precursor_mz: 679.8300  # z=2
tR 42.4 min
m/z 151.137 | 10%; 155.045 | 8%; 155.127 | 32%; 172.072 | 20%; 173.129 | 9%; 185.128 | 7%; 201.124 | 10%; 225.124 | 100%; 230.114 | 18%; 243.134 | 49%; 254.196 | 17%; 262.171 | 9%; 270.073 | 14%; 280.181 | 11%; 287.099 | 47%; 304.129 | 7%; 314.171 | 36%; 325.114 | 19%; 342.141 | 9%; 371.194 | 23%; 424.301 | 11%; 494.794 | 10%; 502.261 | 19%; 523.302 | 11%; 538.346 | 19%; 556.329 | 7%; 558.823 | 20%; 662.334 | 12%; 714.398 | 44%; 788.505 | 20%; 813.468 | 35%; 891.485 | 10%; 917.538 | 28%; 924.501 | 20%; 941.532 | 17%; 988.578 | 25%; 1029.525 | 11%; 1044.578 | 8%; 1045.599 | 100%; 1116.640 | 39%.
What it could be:
1) GNDMQVGTYIEK[Label:2H(4)] (99%)
Formula: C57H87[2H]4N15O21S | Calculated mass: 1357.6486 Da | Explained intensity: 26% | Bond coverage: 8 of 11 | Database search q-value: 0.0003 | Source protein: NADH-ubiquinone oxidoreductase 75 kDa subunit, mitochondrial (NDUFS1, P28331) | Residues: 201-212 | Organism: Homo sapiens | Residues the ladder does not order: G1-N2, G7-T8, Y9-I10
Peak annotations: y1+ at 151.14; b2-NH3+ at 155.05; b2+ at 172.07; y2-H2O+ at 262.17; b3-NH3+ at 270.07; y2+ at 280.18; b3+ at 287.10; y4+ at 556.33; y6+ at 714.40; y7+ at 813.47; y8-NH3+ at 924.50; y8+ at 941.53

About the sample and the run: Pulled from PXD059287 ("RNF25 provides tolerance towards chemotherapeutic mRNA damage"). In terms of species, the sample is from Homo sapiens. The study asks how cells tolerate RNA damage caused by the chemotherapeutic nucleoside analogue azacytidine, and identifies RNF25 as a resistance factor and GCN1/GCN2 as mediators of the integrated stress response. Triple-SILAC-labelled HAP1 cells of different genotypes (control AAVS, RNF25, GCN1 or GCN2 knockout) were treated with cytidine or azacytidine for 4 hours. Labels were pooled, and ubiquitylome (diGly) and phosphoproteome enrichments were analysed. Recorded for this sample: strain: HAP1; material: cells; dose: 5 µM; time: 4 hours; extract: diGly (ubiquitin remnant) peptide enrichment. Protease for the digest: trypsin. The instrument in this experiment was Q Exactive Plus; ions were fragmented by HCD.